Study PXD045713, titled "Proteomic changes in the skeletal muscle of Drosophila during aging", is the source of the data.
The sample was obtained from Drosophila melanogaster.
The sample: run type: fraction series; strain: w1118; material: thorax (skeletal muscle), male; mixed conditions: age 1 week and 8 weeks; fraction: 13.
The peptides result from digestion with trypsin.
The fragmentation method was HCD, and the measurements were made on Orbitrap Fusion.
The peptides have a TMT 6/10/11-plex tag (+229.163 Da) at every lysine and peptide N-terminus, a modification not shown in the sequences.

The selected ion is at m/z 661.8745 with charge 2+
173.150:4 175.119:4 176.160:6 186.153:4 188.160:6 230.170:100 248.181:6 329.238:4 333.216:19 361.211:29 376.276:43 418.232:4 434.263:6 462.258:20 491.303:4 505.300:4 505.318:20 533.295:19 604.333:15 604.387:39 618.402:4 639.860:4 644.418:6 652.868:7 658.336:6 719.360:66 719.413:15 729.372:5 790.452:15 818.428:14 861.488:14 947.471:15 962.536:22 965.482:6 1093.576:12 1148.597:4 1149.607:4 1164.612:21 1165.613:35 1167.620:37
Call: MTAADVEK
Estimated confidence: 99%
Also possible: none
Molecular formula: C51[13C]8H101N11[15N]2O18S
Monoisotopic mass: 1321.7317 Da
Share of listed intensity explained: 72%
Backbone bonds with an ion: 7 of 7
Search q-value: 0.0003
Ion assignments:
173.150 4 ?
175.119 4 ?
176.160 6 ?
186.153 4 ?
188.160 6 ?
230.170 100 cleaved tag
248.181 6 ?
329.238 4 ?
333.216 19 a(1)
361.211 29 b(1)
376.276 43 y(1)
418.232 4 ?
434.263 6 a(2)
462.258 20 b(2)
491.303 4 ?
505.300 4 a(3)
505.318 20 y(2)
533.295 19 b(3)
604.333 15 b(4)
604.387 39 y(3)
618.402 4 ?
639.860 4 ?
644.418 6 ?
652.868 7 precursor-H2O++
658.336 6 ?
719.360 66 b(5)
719.413 15 y(4)
729.372 5 ?
790.452 15 y(5)
818.428 14 b(6)
861.488 14 y(6)
947.471 15 b(7)
962.536 22 y(7)
965.482 6 ?
1093.576 12 ?
1148.597 4 ?
1149.607 4 ?
1164.612 21 ?
1165.613 35 ?
1167.620 37 ?